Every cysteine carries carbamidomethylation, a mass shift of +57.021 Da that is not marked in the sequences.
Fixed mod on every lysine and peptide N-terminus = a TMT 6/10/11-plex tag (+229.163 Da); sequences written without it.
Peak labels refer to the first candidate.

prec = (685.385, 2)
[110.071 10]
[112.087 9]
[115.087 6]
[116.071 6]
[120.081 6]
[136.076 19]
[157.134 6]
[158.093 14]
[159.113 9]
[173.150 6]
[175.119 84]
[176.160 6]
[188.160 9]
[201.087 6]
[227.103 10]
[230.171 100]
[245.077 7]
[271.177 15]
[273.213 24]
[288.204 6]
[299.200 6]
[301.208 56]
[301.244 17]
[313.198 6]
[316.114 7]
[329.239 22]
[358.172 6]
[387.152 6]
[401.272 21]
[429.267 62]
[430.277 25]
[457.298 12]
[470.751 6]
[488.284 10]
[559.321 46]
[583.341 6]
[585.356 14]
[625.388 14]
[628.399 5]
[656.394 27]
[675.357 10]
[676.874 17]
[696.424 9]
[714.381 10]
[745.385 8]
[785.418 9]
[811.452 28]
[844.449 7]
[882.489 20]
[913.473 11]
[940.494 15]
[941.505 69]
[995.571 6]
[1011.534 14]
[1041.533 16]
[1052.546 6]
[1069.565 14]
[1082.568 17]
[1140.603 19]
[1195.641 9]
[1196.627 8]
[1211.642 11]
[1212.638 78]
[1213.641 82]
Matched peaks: 175.12 y1 +R | 288.20 y2 +I | 430.28 y4 +AA | 559.32 y5 +E | 745.39 y7 +AD | 844.45 y8 +V | 941.51 y9 +P | 1069.57 y10 +Q | 301.21 b1 +A | 429.27 b2 +Q | 625.39 b4 +PV | 696.42 b5 +A | 811.45 b6 +D | 940.49 b7 +E | 1011.53 b8 +A | 1082.57 b9 +A | 158.09 y1-NH3 | 271.18 y2-NH3 | 1052.55 y10-NH3 | 273.21 a1 | 401.27 a2 | 676.87 p-NH3++ | 201.09 EA internal | 245.08 DE internal | 316.11 ADE internal | 387.15 ADEA internal | 112.09 R-NH3 immonium | 230.17 intact tag
Call: AQPVADEAAIR
Probability: 99%
Modifications: only the fixed ones | Formula: C56[13C]4H101N16[15N]O19 | Intensity explained: 58% | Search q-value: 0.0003 | From protein: Chaperonin GroEL 2 (groEL2, Q5N3T6) | Location: 134-144

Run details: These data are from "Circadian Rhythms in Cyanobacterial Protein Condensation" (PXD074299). Sample: Synechococcus elongatus PCC 7942 = FACHB-805. Recorded for this sample: strain: PCC 7942; time: dawn; extract: insoluble pellet fraction. The sample was digested using trypsin. Which instrument and fragmentation? Orbitrap Fusion Lumos and HCD.